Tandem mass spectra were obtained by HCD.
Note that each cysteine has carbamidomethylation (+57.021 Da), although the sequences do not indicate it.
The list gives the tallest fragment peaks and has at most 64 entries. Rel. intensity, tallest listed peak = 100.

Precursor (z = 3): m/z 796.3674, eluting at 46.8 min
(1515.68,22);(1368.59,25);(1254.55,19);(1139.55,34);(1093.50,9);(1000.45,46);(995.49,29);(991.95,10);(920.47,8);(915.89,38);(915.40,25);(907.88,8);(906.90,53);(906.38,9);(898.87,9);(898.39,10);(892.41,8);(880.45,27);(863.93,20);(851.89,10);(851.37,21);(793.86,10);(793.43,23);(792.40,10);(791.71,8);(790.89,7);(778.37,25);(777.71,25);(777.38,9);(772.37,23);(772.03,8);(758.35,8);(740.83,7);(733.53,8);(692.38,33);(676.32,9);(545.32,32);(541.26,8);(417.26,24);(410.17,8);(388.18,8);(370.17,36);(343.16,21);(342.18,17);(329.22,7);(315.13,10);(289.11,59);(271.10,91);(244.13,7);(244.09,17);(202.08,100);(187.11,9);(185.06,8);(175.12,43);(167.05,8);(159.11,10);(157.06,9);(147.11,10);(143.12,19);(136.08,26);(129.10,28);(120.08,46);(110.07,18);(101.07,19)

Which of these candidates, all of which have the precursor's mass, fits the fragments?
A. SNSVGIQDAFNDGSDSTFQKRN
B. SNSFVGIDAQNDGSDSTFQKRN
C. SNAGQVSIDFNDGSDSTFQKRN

The answer is A. How many b and y ions does each candidate match? 18 for A, 12 for B and 13 for C.

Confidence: 99%
Assigned peaks:
101.07,imm. Q
120.08,imm. F
159.11,internal SV-CO
185.06,b2-NH3
187.11,internal SV
202.08,b2
244.09,internal QD
244.13,internal SVG
271.10,b3-H2O
289.11,b3
315.13,internal QDA
370.17,b4-H2O
388.18,b4
417.26,y3
541.26,b6-NH3
545.32,y4
692.38,y5
758.35,y13++
793.43,y6
793.86,y14++
851.37,y15++
880.45,y7
906.90,y16-NH3++
915.40,y16++
991.95,y18-NH3++
995.49,y8
1000.45,y18++
1093.50,y20++
1139.55,y10
1254.55,y11
1515.68,y13